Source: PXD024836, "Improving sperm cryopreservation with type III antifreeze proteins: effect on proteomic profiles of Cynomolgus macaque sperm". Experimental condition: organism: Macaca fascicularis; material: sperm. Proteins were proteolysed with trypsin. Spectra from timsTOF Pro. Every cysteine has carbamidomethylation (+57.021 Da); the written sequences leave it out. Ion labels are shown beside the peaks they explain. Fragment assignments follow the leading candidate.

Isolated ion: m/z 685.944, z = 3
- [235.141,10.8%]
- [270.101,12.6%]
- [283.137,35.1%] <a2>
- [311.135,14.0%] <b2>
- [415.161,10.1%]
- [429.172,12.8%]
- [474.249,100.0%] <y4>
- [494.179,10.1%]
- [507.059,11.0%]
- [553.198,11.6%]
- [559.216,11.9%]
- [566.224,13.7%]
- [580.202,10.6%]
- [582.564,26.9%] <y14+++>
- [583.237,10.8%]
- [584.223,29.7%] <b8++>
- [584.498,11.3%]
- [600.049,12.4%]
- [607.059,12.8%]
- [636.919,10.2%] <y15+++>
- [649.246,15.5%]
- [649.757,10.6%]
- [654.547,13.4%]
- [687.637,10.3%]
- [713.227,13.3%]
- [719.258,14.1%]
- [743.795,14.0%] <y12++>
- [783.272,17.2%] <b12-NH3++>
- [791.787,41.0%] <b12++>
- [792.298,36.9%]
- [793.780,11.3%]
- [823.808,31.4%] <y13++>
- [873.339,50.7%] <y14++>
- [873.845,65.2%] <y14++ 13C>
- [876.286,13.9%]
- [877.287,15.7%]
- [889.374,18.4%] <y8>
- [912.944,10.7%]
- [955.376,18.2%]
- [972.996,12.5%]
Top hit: FYVCHYCHEGNDPETK (probable)
Theoretical neutral mass: 2054.8251 Da; Bonds covered: 6 of 15; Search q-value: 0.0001; Peptide ends: one end was not made by the enzyme